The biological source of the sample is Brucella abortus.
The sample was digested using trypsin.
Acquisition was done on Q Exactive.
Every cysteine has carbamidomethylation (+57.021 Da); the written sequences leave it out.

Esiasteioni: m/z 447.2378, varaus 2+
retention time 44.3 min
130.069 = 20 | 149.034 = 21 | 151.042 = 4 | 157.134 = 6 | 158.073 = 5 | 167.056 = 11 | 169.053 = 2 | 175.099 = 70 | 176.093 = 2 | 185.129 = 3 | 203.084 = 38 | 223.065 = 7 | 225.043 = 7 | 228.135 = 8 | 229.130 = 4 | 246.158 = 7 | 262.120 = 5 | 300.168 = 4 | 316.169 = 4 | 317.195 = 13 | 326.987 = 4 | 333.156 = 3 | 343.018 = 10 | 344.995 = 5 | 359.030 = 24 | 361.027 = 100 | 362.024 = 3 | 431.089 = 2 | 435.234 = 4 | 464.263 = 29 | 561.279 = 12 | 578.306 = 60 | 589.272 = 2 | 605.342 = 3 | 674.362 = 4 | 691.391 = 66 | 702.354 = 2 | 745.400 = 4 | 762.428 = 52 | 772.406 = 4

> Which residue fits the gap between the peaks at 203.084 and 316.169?
The difference is 113.085, which corresponds to leucine or isoleucine (L/I), residue mass 113.084.

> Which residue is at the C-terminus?
R (arginine).

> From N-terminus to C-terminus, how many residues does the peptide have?
Its length is 8 residues.

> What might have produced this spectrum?
#1 MALNFAAR [99%]

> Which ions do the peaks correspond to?
691.39,y6
578.31,y5
762.43,y7
203.08,b2
464.26,y4
317.20,y3
561.28,y5-NH3
228.14,internal LN
246.16,y2
157.13,internal AL-CO
262.12,internal NF
229.13,y2-NH3
300.17,y3-NH3
674.36,y6-NH3
745.40,y7-NH3
316.17,b3
185.13,internal AL
333.16,internal NFA

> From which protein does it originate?
MoxR, moxR protein (moxR, Q57BW2), residues 310 to 317.

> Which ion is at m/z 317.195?
The ion y3 gives the peak at m/z 317.195; it corresponds to the last 3 residues (AAR), charge 1+.